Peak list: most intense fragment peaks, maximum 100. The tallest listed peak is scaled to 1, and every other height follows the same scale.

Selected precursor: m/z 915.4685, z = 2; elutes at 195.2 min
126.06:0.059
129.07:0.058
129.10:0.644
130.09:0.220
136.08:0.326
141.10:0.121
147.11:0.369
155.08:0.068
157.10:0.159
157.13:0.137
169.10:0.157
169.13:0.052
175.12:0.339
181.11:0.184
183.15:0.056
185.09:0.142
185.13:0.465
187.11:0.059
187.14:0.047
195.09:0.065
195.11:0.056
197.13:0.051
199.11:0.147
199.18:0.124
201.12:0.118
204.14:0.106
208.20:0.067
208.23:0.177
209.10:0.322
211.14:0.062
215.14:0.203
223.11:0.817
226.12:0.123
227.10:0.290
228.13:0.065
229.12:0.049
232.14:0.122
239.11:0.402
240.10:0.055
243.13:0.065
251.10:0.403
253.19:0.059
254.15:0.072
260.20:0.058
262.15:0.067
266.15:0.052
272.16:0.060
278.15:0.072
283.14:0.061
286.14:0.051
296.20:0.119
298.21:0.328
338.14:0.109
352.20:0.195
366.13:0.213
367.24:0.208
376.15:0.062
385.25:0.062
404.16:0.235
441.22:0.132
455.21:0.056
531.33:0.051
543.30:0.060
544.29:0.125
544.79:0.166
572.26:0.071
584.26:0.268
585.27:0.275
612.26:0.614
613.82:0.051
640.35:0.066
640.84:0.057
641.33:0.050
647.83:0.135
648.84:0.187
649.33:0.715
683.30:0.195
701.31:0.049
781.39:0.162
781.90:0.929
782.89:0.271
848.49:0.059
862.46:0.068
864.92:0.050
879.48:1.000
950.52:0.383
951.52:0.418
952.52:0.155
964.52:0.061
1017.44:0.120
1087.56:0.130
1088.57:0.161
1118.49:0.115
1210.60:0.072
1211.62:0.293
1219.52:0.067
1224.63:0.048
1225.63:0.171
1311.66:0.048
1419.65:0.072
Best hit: LALLSLTTGSTAEMYMK 99%
Mods: none | Molecular formula: C80H136N18O26S2 | Share of listed intensity explained: 19% | Bonds covered: 11 of 16 | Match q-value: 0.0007 | Protein's organism: Felis catus | Residues the ladder does not order: L1-A2, S5-L6, G9-A12
Ion assignments:
y1-H2O 129.10
y1-NH3 130.09
immonium Y 136.08
y1 147.11
a2 157.13
b2 185.13
y2 278.15
b3 298.21
y3 441.22
y4 572.26
y5-H2O 683.30
y5 701.31
y9 1017.44
y10 1118.49
y11 1219.52
y13 1419.65

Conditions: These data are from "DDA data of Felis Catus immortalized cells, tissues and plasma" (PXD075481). Sample organism: Felis catus. Sample conditions: material: brain tissue; health: healthy. Protein digestion was performed with trypsin. Fragmentation by HCD; spectra measured on Q Exactive HF.